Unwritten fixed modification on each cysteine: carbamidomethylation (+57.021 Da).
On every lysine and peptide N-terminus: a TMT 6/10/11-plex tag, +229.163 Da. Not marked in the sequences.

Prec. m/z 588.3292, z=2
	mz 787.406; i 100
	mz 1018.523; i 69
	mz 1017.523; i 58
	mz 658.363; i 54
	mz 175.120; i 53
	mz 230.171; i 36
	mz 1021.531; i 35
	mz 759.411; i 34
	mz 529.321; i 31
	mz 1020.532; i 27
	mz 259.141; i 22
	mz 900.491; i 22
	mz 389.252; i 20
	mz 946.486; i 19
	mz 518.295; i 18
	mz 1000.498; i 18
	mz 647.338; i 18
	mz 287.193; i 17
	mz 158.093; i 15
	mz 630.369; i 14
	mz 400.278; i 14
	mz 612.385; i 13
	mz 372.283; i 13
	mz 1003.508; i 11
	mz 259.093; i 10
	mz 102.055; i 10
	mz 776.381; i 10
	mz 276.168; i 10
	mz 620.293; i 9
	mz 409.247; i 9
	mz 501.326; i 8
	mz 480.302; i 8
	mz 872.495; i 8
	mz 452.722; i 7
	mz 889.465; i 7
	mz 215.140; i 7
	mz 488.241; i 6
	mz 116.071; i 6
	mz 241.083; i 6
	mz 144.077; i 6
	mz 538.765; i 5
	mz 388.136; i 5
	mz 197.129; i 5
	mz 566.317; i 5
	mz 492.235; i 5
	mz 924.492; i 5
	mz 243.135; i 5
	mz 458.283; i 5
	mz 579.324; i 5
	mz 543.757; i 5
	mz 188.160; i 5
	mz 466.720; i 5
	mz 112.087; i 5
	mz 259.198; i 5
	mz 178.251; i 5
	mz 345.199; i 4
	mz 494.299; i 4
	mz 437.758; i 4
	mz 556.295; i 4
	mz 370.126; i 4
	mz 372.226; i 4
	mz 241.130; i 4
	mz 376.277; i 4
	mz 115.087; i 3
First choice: GIEEEITR - 99%
PTMs: only the fixed ones | Chemical formula: C47[13C]4H87N12[15N]O18 | Mass error: +3.6 ppm | Intensity explained: 61% | Bond coverage: 7 of 7 | Protein match: Endonuclease MutS2 (mutS2, B8G0M9) | Taxon: Desulfitobacterium hafniense | Measured neutral mass: 1174.644 Da
Peak identities:
ion	m/z
y1	175.120
y2	276.168
y3	389.252
y4	518.295
y5	647.338
y6	776.381
y7	889.465
b1	287.193
b2	400.278
b3	529.321
b4	658.363
b5	787.406
b6	900.491
y1-17	158.093
y2-17	259.141
y3-17	372.226
a1	259.198
a2	372.283
a3	501.326
a4	630.369
a5	759.411
a6	872.495
prec-18(2+)	579.324
IT-18 internal	197.129
IT internal	215.140
EE-18 internal	241.083
IE internal	243.135
EE internal	259.093
EEE-18 internal	370.126
EEE internal	388.136
E immonium	102.055
R-17 immonium	112.087
tag ion	230.171

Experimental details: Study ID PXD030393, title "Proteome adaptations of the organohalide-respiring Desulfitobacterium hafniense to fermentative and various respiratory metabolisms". The sample derives from Desulfitobacterium hafniense DCB-2. The sample: strain: DCB-2; material: cells; extract: OFF-Gel peptide fraction; fraction: 01. The sample was digested using trypsin. Fragmentation by HCD; spectra measured on Orbitrap Fusion Lumos.